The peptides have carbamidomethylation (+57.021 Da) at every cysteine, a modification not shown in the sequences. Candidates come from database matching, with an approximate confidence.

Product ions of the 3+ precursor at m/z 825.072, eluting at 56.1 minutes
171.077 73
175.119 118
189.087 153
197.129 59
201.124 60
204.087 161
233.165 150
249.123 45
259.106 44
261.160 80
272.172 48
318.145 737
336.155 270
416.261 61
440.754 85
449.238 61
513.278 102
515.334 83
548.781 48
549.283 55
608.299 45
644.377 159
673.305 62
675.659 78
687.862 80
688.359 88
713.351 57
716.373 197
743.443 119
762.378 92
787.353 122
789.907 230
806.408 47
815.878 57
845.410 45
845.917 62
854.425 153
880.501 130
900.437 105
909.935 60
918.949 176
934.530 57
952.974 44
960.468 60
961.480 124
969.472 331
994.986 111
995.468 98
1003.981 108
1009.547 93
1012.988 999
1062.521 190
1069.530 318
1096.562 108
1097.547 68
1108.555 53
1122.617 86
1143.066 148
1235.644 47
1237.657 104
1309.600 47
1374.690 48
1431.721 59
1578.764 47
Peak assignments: y1 +R 175.119; y3 +LQ 416.261; y4 +V 515.334; y5 +E 644.377; y6 +V 743.443; y7 +H 880.501; y7²⁺ 440.754; y8 +E 1009.547; y9 +L 1122.617; y10 +D 1237.657; y11²⁺ +H 687.862; y12 +G 1431.721; y12²⁺ 716.373; y13²⁺ +F 789.907; y14²⁺ +E 854.425; y15²⁺ +E 918.949; y16²⁺ +T 969.472; y17²⁺ +S 1012.988; y18²⁺ +L 1069.530; y18³⁺ 713.351; y19²⁺ +F 1143.066; y19³⁺ 762.378; b2 +ST 189.087; b3 +F 336.155; b4 +L 449.238; y14-H2O²⁺ 845.410; y14-NH3²⁺ 845.917; y15-H2O²⁺ 909.935; y16-H2O²⁺ 960.468; y17-H2O²⁺ 1003.981; b2-H2O 171.077; b3-H2O 318.145; int. LS 201.124; int. FL-CO 233.165; int. TF 249.123; int. FL 261.160; y11²⁺ iso1 688.359
Candidates: {"STFLSTEEFGHDLEHVEVLQR": "near certain, 99%"}
Modifications: none
Calculated monoisotopic mass: 2472.1921 Da
Bond coverage: 18 of 20
Protein: Spectrin alpha chain (PSYICH_LOCUS6512, A0A9P0G8J2)
Taxon: Psylliodes chrysocephalus
Observed mass: 2472.194 Da

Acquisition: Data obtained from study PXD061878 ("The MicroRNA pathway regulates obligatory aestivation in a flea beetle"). The sample was obtained from Psylliodes chrysocephalus. Sample details: material: whole body, adult females (pool of 4). The protease here was trypsin. Peptides were fragmented with HCD and the spectra were recorded on Q Exactive.